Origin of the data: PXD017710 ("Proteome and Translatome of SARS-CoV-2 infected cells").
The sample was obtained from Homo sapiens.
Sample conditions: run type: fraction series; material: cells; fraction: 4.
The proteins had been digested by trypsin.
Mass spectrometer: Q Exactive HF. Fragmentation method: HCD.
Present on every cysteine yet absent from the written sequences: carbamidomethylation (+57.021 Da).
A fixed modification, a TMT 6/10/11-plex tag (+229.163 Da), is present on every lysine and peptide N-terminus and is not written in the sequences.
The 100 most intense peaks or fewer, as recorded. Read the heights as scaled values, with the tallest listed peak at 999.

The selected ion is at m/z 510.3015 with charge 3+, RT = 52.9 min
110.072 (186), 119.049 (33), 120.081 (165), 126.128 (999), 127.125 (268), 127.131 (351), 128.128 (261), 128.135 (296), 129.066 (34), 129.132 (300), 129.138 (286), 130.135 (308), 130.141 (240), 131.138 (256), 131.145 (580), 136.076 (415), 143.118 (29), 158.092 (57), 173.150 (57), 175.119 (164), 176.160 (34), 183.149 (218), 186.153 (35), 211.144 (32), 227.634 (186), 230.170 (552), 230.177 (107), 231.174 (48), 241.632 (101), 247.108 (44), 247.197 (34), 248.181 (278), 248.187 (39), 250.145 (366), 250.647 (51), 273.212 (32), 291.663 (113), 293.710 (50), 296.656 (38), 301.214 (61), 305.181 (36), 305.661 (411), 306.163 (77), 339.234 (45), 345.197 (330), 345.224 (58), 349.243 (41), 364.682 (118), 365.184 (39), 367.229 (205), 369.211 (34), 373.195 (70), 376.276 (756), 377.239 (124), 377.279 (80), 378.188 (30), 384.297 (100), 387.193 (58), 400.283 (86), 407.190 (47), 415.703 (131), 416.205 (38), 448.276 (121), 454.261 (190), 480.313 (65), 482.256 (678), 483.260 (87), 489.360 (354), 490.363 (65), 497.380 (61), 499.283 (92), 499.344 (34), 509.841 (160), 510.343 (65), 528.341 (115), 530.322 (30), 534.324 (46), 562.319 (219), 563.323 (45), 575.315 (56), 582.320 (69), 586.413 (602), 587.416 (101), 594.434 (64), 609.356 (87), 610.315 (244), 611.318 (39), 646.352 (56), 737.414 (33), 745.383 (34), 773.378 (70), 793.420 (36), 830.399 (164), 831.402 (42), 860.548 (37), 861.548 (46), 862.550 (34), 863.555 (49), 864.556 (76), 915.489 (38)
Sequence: DHQYGLPIK
Conf.: 99%
Chemical formula: C65[13C]8H115N15[15N]2O18; Calculated monoisotopic mass: 1527.8815 Da; Mass error: +0.8 ppm; Share of listed intensity explained: 70%; Bond coverage: 8 of 8; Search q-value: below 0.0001; Protein's organism: Homo sapiens; Observed mass: 1527.883 Da; Stretches of unproven order: none
Identified fragments:
- y1, 376.276
- y2, 489.360
- y3, 586.413
- y3^2, 293.710
- b1, 345.197
- b2, 482.256
- b2^2, 241.632
- b3, 610.315
- b3^2, 305.661
- b4, 773.378
- b4^2, 387.193
- b5, 830.399
- b5^2, 415.703
- b3-H2O^2, 296.656
- b4-H2O^2, 378.188
- b5-NH3^2, 407.190
- a2, 454.261
- a3, 582.320
- a4, 745.383
- int. LP-CO, 183.149
- int. LP, 211.144
- imm H, 110.072
- imm Y, 136.076
- intact tag, 230.170
- tag reporter, 126.128
- tag reporter, 127.125
- tag reporter, 127.131
- tag reporter, 128.128
- tag reporter, 128.135
- tag reporter, 129.132
- tag reporter, 129.138
- tag reporter, 130.135
- tag reporter, 130.141
- tag reporter, 131.138
- tag reporter, 131.145
- intact tag+i, 231.174
- b3^2+i, 306.163
- y1+i, 377.279
- b5^2+i, 416.205
- b2+i, 483.260
- y2+i, 490.363
- y3+i, 587.416
- b3+i, 611.318
- b5+i, 831.402